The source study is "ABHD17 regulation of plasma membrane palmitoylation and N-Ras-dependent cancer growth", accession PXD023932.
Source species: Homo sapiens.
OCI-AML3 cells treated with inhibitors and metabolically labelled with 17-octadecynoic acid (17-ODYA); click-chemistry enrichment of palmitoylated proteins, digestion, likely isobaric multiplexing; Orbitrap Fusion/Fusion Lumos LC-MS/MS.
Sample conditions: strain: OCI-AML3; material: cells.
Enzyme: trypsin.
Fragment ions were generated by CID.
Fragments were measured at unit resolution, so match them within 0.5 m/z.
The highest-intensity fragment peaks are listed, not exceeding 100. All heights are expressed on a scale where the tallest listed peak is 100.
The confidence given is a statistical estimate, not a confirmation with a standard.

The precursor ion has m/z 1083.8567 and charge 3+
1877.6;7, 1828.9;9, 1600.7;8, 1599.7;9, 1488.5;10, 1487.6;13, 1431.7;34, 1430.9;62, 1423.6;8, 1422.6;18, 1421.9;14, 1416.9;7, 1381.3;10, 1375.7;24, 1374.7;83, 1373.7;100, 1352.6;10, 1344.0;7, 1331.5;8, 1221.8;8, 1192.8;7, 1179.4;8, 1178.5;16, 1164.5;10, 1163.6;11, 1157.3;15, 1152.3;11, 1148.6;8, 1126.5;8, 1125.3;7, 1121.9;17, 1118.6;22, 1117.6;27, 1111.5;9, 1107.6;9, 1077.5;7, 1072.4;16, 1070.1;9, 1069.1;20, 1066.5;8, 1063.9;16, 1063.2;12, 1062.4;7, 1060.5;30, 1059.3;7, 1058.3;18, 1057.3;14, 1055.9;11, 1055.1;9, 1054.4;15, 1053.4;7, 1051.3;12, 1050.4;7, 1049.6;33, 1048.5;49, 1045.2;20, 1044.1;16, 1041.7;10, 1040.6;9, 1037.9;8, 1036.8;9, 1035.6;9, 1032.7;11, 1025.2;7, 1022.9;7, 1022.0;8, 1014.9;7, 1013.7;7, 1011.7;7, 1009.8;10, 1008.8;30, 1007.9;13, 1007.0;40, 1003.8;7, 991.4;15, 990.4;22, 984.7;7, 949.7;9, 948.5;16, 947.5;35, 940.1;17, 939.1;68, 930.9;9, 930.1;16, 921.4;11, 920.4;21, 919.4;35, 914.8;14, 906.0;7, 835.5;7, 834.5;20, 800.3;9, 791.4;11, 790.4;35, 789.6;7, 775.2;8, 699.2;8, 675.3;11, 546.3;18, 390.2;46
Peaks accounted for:
- y3 +SQR, 390.2
- y5 +GV, 546.3
- y6 +E, 675.3
- y7 +D, 790.4
- y8 +E, 919.4
- y9 +A, 990.4
- y10 +S, 1077.5
- y11 +T, 1178.5
- y13 +DE, 1422.6
- y17++, 939.1
- y19++ +PL, 1044.1
- y21++ +TS(+27.99), 1152.3
- b5, 834.5
- b6 +L, 947.5
- b7 +T, 1048.5
- b8 +S(+27.99), 1163.6
- b10 +PL, 1373.7
- b12 +PE, 1599.7
- b14++ +EV, 914.8
- b16++ +DE, 1036.8
- b22++, 1352.6
- b23++ +G, 1381.3
- b24++ +V, 1430.9
- y10-NH3, 1060.5
- b20-H2O++, 1221.8
- b24-H2O++, 1421.9
- y7 iso1, 791.4
- b5 iso1, 835.5
- y8 iso1, 920.4
- b6 iso1, 948.5
- y9 iso1, 991.4
- b7 iso1, 1049.6
- b8 iso1, 1164.5
- y11 iso1, 1179.4
- b10 iso1, 1374.7
- y13 iso1, 1423.6
- b12 iso1, 1600.7
Peptide: (+229.16)-VLDNYLTS(+27.99)PLPEEVDETSAEDEGVSQR 0.70; else (+229.16)-VLDNYLT(+27.99)SPLPEEVDETSAEDEGVSQR 0.15
From protein: Chloride intracellular channel protein 1 (CLIC1, O00299)
Position in protein: 139-165
Taxon: Homo sapiens